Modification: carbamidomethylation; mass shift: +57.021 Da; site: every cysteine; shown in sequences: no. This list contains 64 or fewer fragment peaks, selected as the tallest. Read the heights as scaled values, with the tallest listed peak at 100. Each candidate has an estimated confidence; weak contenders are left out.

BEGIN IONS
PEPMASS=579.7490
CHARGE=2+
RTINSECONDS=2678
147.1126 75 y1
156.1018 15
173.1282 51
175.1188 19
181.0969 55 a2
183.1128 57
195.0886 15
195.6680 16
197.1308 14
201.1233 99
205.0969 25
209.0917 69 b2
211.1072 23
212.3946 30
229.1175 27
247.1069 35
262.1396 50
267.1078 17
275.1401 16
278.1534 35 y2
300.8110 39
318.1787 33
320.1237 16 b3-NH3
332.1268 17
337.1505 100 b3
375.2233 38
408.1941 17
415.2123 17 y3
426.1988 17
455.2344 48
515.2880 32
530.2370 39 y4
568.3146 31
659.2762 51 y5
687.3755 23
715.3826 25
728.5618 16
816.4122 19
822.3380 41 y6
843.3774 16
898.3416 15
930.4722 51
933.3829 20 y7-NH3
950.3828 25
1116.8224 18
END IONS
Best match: (pyro)-QPQYEDHMK (prob. 99%)
Modifications: cyclisation to pyroglutamate on the N-terminus
Elemental formula: C50H71N13O17S
Calculated monoisotopic mass: 1157.4812 Da
Error: +2.0 ppm
Observed mass: 1157.483 Da
Order taken from the database: Q1-P2
Another precursor seems to contribute: EVNTFIHGNK [z=2] - b2 229.1175, y3 318.1787, y4 455.2344, y6 715.3826, y8 930.4722

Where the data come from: The sample analysed here came from Rattus norvegicus. Digestion: trypsin. For these measurements the instrument was Q Exactive and fragmentation was done by HCD.